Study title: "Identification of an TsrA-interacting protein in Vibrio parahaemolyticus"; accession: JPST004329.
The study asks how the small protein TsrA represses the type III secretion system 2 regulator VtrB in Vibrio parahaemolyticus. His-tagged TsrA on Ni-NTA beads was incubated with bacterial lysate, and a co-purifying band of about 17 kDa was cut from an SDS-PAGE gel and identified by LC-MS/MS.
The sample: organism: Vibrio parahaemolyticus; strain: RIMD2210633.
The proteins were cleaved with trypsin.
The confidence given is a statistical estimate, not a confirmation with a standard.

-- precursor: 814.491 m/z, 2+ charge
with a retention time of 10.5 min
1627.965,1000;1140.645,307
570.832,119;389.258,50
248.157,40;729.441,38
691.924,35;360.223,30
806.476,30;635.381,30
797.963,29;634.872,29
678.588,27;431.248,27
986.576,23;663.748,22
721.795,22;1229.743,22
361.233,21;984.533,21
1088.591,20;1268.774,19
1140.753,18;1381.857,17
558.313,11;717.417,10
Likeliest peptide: VFIKPGSGNIVVNKR
Assignment confidence: good
Modifications: none; Backbone bonds with an ion: 4 of 14; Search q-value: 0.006; Measured neutral mass: 1626.967 Da; Order not fixed by the main ion series: V1-I3, P5-G6, G8-R15
Annotation:
| m/z | ion |
|---|---|
| 986.576 | y9+ |
| 1140.645 | y11+ +PG |
| 570.832 | y11++ |
| 634.872 | y12++ +K |
| 360.223 | b3+ +VFI |
| 729.441 | b7+ |
| 1627.965 | prec+ |